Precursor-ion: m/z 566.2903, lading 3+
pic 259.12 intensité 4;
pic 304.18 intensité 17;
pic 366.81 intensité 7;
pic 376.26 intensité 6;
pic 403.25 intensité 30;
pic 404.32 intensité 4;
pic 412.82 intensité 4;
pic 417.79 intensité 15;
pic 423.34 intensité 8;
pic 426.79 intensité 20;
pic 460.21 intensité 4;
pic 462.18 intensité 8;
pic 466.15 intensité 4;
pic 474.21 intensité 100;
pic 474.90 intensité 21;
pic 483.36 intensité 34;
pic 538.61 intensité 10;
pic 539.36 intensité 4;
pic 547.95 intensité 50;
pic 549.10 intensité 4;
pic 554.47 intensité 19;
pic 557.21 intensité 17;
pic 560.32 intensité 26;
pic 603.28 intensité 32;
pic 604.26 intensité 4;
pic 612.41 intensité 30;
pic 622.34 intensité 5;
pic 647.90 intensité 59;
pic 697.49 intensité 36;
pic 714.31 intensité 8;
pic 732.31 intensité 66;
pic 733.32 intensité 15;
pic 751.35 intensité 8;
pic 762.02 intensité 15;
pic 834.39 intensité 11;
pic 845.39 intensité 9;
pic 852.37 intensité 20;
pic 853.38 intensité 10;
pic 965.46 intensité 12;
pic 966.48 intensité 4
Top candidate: [+229.1629]-YTQETIEEAVER 99%
Calculated mass: 1695.8518 Da; Share of listed intensity explained: 84%; Backbone bonds with an ion: 9 of 11; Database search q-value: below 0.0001; Protein: von Willebrand factor A domain-containing protein 5A (Vwa5a, Q75WE7); Residues: 345-356; Residues the ladder does not order: Y1-Q3
Identified fragments: y4 (474.21), y6 (732.31), b9^2 (647.90), b7^2 (547.95), b10^2 (697.49), b6^2 (483.36), y5 (603.28), b8^2 (612.41), y3 (403.25), p-H2O^3 (560.32), b5 (852.37), b5^2 (426.79), y2 (304.18), b11^2 (762.02), b6 (965.46), b5-H2O (834.39), b5+i (853.38), y9^2 or b7-H2O^2 (538.61), y7 (845.39), y7^2 (423.34), b4 (751.35), y6-H2O (714.31), y6^2 (366.81), b4^2 (376.26), b3 (622.34), b6+i (966.48), a2 (466.15), y3+i (404.32)

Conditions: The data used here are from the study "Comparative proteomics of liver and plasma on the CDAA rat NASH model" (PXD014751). The sample analysed here came from Rattus norvegicus. The sample: strain: Han Wistar (RjHan:WI); time: 12 weeks on diet; diet: CDAA and CSAA animals mixed in one TMT plex. The protease here was trypsin. Acquired on Orbitrap Fusion Lumos with CID. Fragment m/z values are accurate only to about 0.5.